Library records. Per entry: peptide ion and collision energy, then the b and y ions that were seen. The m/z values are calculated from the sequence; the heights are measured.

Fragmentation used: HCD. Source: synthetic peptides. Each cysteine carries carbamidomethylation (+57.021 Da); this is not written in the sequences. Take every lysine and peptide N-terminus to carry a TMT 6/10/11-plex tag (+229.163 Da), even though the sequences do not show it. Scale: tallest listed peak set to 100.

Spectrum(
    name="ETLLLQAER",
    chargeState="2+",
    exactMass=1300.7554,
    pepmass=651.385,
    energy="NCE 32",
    ions=[(175.119, 78, "y1"), (304.162, 4, "y2"), (359.213, 38, "b1"), (375.199, 9, "y3"), (460.260, 22, "b2"), (503.257, 9, "y4"), (573.345, 50, "b3"), (616.341, 16, "y5"), (686.429, 100, "b4"), (729.425, 18, "y6"), (799.513, 54, "b5"), (842.509, 15, "y7"), (927.571, 29, "b6"), (943.557, 40, "y8"), (998.608, 14, "b7"), (1127.651, 24, "b8")]
)

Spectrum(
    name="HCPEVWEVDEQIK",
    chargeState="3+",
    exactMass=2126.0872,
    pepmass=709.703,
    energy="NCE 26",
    ions=[(309.213, 2, "y3²⁺"), (367.229, 5, "b1"), (373.734, 1, "y4²⁺"), (376.276, 71, "y1"), (377.181, 22, "b4²⁺"), (426.715, 33, "b5²⁺"), (480.782, 3, "y6²⁺"), (489.360, 46, "y2"), (519.755, 24, "b6²⁺"), (527.260, 10, "b2"), (584.276, 100, "b7²⁺"), (617.418, 25, "y3"), (633.811, 20, "b8²⁺"), (638.343, 2, "y8²⁺"), (691.324, 29, "b9²⁺"), (746.461, 14, "y4"), (753.355, 8, "b4"), (755.845, 16, "b10²⁺"), (819.875, 15, "b11²⁺"), (852.424, 24, "b5"), (861.488, 27, "y5"), (876.417, 3, "b12²⁺"), (960.556, 10, "y6"), (1038.503, 6, "b6"), (1089.599, 4, "y7"), (1167.545, 6, "b7"), (1266.614, 2, "b8"), (1275.678, 2, "y8"), (1381.641, 1, "b9")]
)

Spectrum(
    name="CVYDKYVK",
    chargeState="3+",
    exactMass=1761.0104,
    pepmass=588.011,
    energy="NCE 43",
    ions=[(376.276, 83, "y1"), (390.201, 100, "b1"), (475.344, 39, "y2"), (489.269, 40, "b2"), (498.336, 70, "y4²⁺"), (555.850, 10, "y5²⁺"), (562.812, 14, "b5²⁺"), (637.381, 20, "y6²⁺"), (638.407, 36, "y3"), (644.344, 15, "b6²⁺"), (652.333, 17, "b3"), (686.916, 13, "y7²⁺"), (693.878, 9, "b7²⁺"), (767.360, 79, "b4")]
)

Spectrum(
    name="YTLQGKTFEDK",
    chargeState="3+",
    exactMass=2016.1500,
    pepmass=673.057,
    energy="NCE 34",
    ions=[(376.276, 100, "y1"), (393.234, 39, "b1"), (491.303, 22, "y2"), (494.281, 22, "b2"), (575.355, 25, "b6²⁺"), (607.365, 16, "b3"), (613.363, 7, "y6²⁺"), (620.345, 18, "y3"), (625.879, 20, "b7²⁺"), (641.874, 27, "y7²⁺"), (699.413, 10, "b8²⁺"), (705.903, 18, "y8²⁺"), (735.424, 17, "b4"), (762.445, 17, "y9²⁺"), (763.935, 16, "b9²⁺"), (767.414, 15, "y4"), (792.445, 5, "b5"), (812.969, 35, "y10²⁺"), (821.448, 49, "b10²⁺"), (868.461, 14, "y5"), (1282.741, 2, "y7")]
)

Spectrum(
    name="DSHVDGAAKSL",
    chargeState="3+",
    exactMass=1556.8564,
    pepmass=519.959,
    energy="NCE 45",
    ions=[(110.071, 74, "Imm-H"), (132.102, 3, "y1"), (219.134, 4, "y2"), (285.148, 78, "b3²⁺"), (334.682, 7, "b4²⁺"), (345.197, 53, "b1"), (392.195, 40, "b5²⁺"), (420.706, 34, "b6²⁺"), (432.229, 100, "b2"), (456.225, 6, "b7²⁺"), (495.295, 1, "y8²⁺"), (569.288, 85, "b3"), (576.392, 20, "y3"), (647.429, 18, "y4"), (668.357, 2, "b4"), (718.466, 5, "y5"), (775.488, 14, "y6"), (783.383, 3, "b5"), (840.405, 1, "b6"), (890.514, 13, "y7"), (911.442, 1, "b7"), (989.583, 1, "y8")]
)

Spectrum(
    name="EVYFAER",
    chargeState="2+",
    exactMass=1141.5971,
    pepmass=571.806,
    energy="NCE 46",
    ions=[(175.119, 100, "y1"), (304.162, 11, "y2"), (359.213, 80, "b1"), (375.199, 9, "y3"), (458.281, 86, "b2"), (522.267, 8, "y4"), (621.345, 83, "b3"), (685.330, 8, "y5"), (768.413, 23, "b4"), (784.399, 17, "y6"), (839.450, 4, "b5")]
)

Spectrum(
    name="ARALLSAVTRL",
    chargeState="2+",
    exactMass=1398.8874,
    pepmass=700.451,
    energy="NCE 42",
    ions=[(132.102, 9, "y1"), (288.203, 16, "y2"), (301.207, 25, "b1"), (377.760, 8, "b5²⁺"), (389.251, 14, "y3"), (421.276, 52, "b6²⁺"), (456.795, 100, "b7²⁺"), (457.308, 67, "b2"), (488.319, 8, "y4"), (506.329, 75, "b8²⁺"), (528.346, 10, "b3"), (550.351, 11, "y10²⁺"), (556.853, 46, "b9²⁺"), (559.356, 8, "y5"), (634.904, 91, "b10²⁺"), (641.430, 11, "b4"), (646.388, 20, "y6"), (754.514, 10, "b5"), (759.472, 27, "y7"), (841.546, 19, "b6"), (872.556, 15, "y8"), (912.583, 60, "b7"), (943.594, 33, "y9"), (1011.651, 30, "b8")]
)

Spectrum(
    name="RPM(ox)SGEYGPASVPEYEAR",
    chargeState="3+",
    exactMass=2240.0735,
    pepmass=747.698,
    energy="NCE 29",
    ions=[(175.119, 5, "y1"), (246.156, 21, "y2"), (382.682, 24, "y6²⁺"), (452.231, 15, "b6²⁺"), (533.763, 10, "b7²⁺"), (538.262, 18, "y4"), (559.777, 6, "y10²⁺"), (562.274, 24, "b8²⁺"), (610.800, 3, "b9²⁺"), (646.319, 22, "b10²⁺"), (667.305, 4, "y5"), (689.835, 47, "b11²⁺"), (739.369, 49, "b12²⁺"), (764.357, 100, "y6"), (852.417, 14, "b14²⁺"), (863.426, 11, "y7"), (950.458, 24, "y8"), (998.470, 29, "b16²⁺"), (1118.548, 12, "y10"), (1123.540, 10, "b8"), (1175.569, 4, "y11"), (1338.632, 5, "y12")]
)

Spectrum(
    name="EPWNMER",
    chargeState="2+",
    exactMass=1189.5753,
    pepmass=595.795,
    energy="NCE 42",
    ions=[(175.119, 100, "y1"), (304.162, 8, "y2"), (359.213, 95, "b1"), (416.692, 2, "y6²⁺"), (435.202, 9, "y3"), (456.266, 25, "b2"), (549.245, 11, "y4"), (642.345, 20, "b3"), (735.324, 9, "y5"), (756.388, 39, "b4"), (832.377, 81, "y6"), (887.428, 6, "b5")]
)

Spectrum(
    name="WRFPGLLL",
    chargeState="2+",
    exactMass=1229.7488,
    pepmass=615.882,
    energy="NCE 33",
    ions=[(132.102, 8, "y1"), (245.186, 27, "y2"), (358.270, 1, "y3"), (408.740, 3, "b4²⁺"), (416.250, 5, "b1"), (437.250, 10, "b5²⁺"), (493.792, 48, "b6²⁺"), (512.344, 9, "y5"), (550.334, 100, "b7²⁺"), (572.351, 7, "b2"), (659.413, 4, "y6"), (719.419, 5, "b3"), (815.514, 4, "y7"), (873.493, 4, "b5"), (986.577, 19, "b6"), (1099.661, 4, "b7")]
)